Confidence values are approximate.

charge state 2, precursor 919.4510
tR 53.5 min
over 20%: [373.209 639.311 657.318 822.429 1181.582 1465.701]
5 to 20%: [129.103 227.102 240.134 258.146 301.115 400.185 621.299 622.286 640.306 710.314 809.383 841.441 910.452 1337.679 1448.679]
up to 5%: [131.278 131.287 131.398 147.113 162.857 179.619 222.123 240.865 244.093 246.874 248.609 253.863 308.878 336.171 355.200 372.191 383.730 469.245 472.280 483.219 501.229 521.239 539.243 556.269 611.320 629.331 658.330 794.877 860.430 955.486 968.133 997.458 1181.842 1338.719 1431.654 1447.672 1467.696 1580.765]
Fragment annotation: y1 at 147.11, y3 at 373.21, y4 at 472.28, y8 at 841.44, y9 at 955.49, y11 at 1181.58, y13 at 1337.68, y15 at 1580.77, b2 at 258.15, b3 at 372.19, b4 at 501.23, b6 at 657.32, b9 at 997.46, b14 at 1465.70, y1-H2O at 129.10, y3-H2O at 355.20, y9-H2O²⁺ at 469.25, b2-H2O at 240.13, b4-H2O at 483.22, b6-H2O at 639.31, b6-NH3 at 640.31, b10-NH3²⁺ at 539.24, b14-H2O at 1447.67, b14-NH3 at 1448.68, a6 at 629.33, p-H2O²⁺ at 910.45, internal-PE at 227.10, internal-NE at 244.09, internal-NEG at 301.12, internal-NEGV at 400.19
Proposed peptides: {"EKNEGVPENPSNAVPEK": "high"}
Molecular formula: C77H124N22O30 | Cleavages seen: 9 of 16 | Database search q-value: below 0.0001 | From protein: Small ribosomal subunit protein uS15m (Mrps15, Q9DC71) | Taxon: Mus musculus | Stretches of unproven order: E1-K2, G5-V6, P7-E8, P10-A13, P15-E16

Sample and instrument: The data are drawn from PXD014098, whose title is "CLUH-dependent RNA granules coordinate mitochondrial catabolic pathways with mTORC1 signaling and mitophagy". Sample origin: Mus musculus. Sample details: material: primary hepatocytes; genotype: liver-specific Cluh knockout. For digestion, trypsin was used. Spectra were acquired by HCD fragmentation; the instrument was Q Exactive.